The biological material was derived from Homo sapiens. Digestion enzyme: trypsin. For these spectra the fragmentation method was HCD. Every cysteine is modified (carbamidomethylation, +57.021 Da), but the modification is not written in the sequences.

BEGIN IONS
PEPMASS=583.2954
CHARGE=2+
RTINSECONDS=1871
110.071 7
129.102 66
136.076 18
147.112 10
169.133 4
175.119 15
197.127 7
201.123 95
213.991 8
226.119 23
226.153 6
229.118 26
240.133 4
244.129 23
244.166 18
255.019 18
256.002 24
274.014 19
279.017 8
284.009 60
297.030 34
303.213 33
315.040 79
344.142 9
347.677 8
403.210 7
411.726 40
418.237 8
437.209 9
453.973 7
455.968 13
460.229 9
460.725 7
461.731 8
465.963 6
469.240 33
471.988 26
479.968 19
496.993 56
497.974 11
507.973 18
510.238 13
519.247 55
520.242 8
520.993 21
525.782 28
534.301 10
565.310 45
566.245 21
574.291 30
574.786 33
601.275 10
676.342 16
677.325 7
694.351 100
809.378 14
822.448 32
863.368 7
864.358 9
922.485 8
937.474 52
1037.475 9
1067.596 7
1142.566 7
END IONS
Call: DLDKEFDRK
Est. probability: 0.99
Modified residues: none
Chemical formula: C50H80N14O18
Calculated mass: 1164.5775 Da
Share of listed intensity explained: 52%
Species: Homo sapiens
Order not shown by the fragments: none
Labelled peaks: y1-H2O+ = 129.102, y1+ = 147.112, a2+ = 201.123, b2+ = 229.118, int. DK = 244.129, y2+ = 303.213, b3+ = 344.142, y5++ = 347.677, y6-NH3++ = 403.210, y6++ = 411.726, y3+ = 418.237, y7-H2O++ = 460.229, y7-NH3++ = 460.725, y7++ = 469.240, b8++ = 510.238, int. DKEF = 520.242, y8++ = 525.782, y4+ = 565.310, prec-H2O++ = 574.291, prec-NH3++ = 574.786, b5+ = 601.275, y5-H2O+ = 676.342, y5-NH3+ = 677.325, y5+ = 694.351, y6+ = 822.448, b7+ = 863.368, y7+ = 937.474